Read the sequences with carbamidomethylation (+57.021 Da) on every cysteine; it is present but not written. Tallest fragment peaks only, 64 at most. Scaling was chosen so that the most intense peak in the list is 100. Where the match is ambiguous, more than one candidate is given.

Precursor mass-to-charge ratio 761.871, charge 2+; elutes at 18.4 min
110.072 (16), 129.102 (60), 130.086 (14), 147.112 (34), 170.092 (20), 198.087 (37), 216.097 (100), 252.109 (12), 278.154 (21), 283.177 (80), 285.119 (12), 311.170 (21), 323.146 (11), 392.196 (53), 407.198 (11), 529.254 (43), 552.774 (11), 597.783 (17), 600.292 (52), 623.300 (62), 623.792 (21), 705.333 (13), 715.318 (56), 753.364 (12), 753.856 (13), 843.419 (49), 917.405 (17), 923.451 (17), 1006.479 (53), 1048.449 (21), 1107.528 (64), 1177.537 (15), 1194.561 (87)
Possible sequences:
- GGTISTYKDAHNMK (confident)
Modified residues: none
Chemical formula: C64H103N19O22S
Bonds covered: 11 of 13
Source protein: Tr-type G domain-containing protein (DPMN_107685, A0A9D4K7C8)
Species: Dreissena polymorpha
Fragment matches:
- H immonium, 110.072
- y(1)-H2O, 129.102
- y(1)-NH3, 130.086
- y(1), 147.112
- b(3)-H2O, 198.087
- b(3), 216.097
- int. HN, 252.109
- y(2), 278.154
- b(4)-H2O, 311.170
- int. AHN, 323.146
- y(3), 392.196
- y(4), 529.254
- y(10)++, 597.783
- y(5), 600.292
- b(12)++, 623.300
- y(6), 715.318
- precursor-NH3++, 753.364
- y(7), 843.419
- b(9), 923.451
- y(8), 1006.479
- y(9), 1107.528
- y(10)-NH3, 1177.537
- y(10), 1194.561

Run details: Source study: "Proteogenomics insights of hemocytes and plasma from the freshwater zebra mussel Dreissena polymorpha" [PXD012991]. Taxon: Dreissena polymorpha. Cleavage enzyme: trypsin. Measured on Q Exactive.